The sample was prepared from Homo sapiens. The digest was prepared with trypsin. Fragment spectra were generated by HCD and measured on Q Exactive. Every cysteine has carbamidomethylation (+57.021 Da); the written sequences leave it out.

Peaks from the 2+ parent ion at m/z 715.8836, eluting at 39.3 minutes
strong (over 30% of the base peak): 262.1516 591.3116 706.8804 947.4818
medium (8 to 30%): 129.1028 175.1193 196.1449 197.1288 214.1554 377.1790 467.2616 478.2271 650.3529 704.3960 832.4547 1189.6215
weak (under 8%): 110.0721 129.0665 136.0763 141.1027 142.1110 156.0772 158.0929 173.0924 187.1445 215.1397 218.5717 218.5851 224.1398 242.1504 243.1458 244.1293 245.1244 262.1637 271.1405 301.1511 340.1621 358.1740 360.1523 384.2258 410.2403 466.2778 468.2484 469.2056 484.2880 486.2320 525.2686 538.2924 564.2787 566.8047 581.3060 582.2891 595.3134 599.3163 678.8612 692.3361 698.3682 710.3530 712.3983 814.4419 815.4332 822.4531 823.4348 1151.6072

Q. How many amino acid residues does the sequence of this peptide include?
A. 11 residues.

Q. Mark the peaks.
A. {"175.1193": "y(1) +R", "262.1516": "y(2) +S", "377.1790": "y(3) +D", "478.2271": "y(4) +T", "591.3116": "y(5) +L", "704.3960": "y(6) +I", "832.4547": "y(7) +Q", "947.4818": "y(8) +D", "1189.6215": "y(9) +K[GG]", "595.3134": "y(9) 2+", "242.1504": "b(2) +QI", "484.2880": "b(3) +K[GG]", "599.3163": "b(4) +D", "158.0929": "y(1)-NH3", "245.1244": "y(2)-NH3", "360.1523": "y(3)-NH3", "814.4419": "y(7)-H2O", "815.4332": "y(7)-NH3", "224.1398": "b(2)-H2O", "466.2778": "b(3)-H2O", "467.2616": "b(3)-NH3", "581.3060": "b(4)-H2O", "582.2891": "b(4)-NH3", "710.3530": "b(5)-NH3", "822.4531": "b(6)-H2O", "823.4348": "b(6)-NH3", "1151.6072": "b(9)-H2O", "214.1554": "a(2)", "706.8804": "precursor-H2O 2+", "187.1445": "internal-LT-CO", "197.1288": "internal-LT-H2O", "215.1397": "internal-LT", "358.1740": "internal-K[GG]D", "486.2320": "internal-K[GG]DQ"}

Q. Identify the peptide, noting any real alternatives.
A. QIK[GG]DQILTDSR (high)